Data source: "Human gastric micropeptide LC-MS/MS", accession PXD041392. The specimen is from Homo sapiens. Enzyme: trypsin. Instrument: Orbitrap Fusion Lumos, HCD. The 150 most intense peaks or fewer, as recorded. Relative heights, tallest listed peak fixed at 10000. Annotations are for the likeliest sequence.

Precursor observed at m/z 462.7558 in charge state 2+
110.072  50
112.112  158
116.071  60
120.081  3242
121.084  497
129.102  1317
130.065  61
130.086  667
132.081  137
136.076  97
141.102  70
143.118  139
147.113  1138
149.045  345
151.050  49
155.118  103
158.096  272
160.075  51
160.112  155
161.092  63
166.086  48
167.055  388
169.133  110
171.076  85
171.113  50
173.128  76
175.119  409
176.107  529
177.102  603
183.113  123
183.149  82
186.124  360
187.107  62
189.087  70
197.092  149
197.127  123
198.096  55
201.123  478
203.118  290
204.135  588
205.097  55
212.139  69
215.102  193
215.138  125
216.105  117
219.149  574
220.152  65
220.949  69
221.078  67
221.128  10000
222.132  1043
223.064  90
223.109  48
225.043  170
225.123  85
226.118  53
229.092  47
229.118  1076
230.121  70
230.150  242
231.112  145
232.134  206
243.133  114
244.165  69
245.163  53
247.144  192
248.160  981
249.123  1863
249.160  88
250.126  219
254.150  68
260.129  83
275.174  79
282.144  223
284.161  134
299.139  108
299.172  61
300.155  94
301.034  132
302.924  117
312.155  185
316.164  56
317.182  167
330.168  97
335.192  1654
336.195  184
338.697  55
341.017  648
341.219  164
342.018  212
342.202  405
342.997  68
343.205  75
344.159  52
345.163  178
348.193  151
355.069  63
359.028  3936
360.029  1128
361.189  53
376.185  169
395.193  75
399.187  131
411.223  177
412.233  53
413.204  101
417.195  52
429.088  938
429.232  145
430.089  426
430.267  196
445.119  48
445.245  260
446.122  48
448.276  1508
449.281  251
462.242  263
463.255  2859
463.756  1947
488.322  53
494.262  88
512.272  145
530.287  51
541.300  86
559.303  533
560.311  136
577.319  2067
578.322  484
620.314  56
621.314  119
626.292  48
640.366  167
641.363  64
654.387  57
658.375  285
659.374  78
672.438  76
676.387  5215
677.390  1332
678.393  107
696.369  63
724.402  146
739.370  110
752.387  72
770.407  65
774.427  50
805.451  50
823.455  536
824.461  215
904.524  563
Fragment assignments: 147.113 y1 +K, 248.160 y2 +T, 335.192 y3 +S, 448.276 y4 +L, 577.319 y5 +E, 676.387 y6 +V, 338.697 y6^2+, 823.455 y7 +F, 412.233 y7^2+, 249.123 b2 +TF, 348.193 b3 +V, 129.102 y1-H2O, 130.086 y1-NH3, 230.150 y2-H2O, 317.182 y3-H2O, 430.267 y4-H2O, 559.303 y5-H2O, 658.375 y6-H2O, 805.451 y7-H2O, 231.112 b2-H2O, 221.128 a2, 161.092 internal ST-CO, 171.076 internal ST-H2O, 173.128 internal LS-CO, 183.113 internal LS-H2O, 189.087 internal ST, 201.123 internal LS, 215.138 internal EL-CO, 219.149 internal FV-CO, 225.123 internal EL-H2O, 229.118 internal VE, 243.133 internal EL, 247.144 internal FV, 312.155 internal ELS-H2O, 330.168 internal ELS, 342.202 internal VEL, 376.185 internal FVE, 429.232 internal VELS, 120.081 F immonium, 121.084 F immonium 13C, 220.152 internal FV-CO 13C, 222.132 a2 13C, 230.121 internal VE 13C, 250.126 b2 13C, 336.195 y3 13C, 343.205 internal VEL 13C, 449.281 y4 13C, 560.311 y5-H2O 13C, 578.322 y5 13C, 659.374 y6-H2O 13C, 677.390 y6 13C, 678.393 y6 13C2, 824.461 y7 13C
Candidate peptides:
  TFVELSTK (confidence 0.99)
Formula: C42H69N9O14
Intensity explained: 63%
Backbone bonds with an ion: 7 of 7
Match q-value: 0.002
Neutral mass: 923.497 Da
Peptide ends: one end was not made by the enzyme
Order taken from the database: none